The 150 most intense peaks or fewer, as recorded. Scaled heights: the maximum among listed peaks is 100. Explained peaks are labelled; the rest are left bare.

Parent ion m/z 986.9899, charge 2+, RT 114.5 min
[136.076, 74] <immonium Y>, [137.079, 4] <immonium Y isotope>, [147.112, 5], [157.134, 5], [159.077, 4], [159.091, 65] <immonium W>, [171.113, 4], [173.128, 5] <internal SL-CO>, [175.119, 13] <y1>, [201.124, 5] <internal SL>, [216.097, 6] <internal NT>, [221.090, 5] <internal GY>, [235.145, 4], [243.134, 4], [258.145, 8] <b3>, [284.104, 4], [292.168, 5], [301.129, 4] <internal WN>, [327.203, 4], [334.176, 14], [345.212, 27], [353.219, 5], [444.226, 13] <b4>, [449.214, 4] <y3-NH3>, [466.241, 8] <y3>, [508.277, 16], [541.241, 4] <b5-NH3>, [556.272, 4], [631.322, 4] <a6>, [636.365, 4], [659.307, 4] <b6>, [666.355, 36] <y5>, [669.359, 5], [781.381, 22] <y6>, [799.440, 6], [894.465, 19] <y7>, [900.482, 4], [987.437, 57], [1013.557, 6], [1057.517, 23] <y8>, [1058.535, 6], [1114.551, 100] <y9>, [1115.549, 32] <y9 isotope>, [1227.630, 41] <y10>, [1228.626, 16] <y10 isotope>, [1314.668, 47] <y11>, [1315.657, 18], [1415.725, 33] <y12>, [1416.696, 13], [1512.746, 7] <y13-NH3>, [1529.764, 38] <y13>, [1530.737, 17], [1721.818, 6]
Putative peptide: SGLWNTSLGYIDSLYQR, 99%
Calculated monoisotopic mass: 1971.9690 Da
Cleavages seen: 12 of 16
Protein: Aminotransferase class III-fold pyridoxal phosphate-dependent enzyme (IGS65_005980, A0AAX1K179)
Protein positions: 42-58
Organism: Streptococcus mutans
Another precursor seems to contribute: LGYVSLEFAQQSNDDYLLTYKYPTK, 3+, precursor 986.15. Ions: y1 147.112, b2 171.113, b3 334.176, y3 345.212, y4 508.277, y7 900.482

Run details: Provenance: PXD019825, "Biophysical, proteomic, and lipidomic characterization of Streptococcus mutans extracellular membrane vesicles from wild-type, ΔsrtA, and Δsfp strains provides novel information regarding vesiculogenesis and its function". The sample was prepared from Streptococcus mutans serotype C. The sample was digested using trypsin. Spectra were acquired on Q Exactive HF.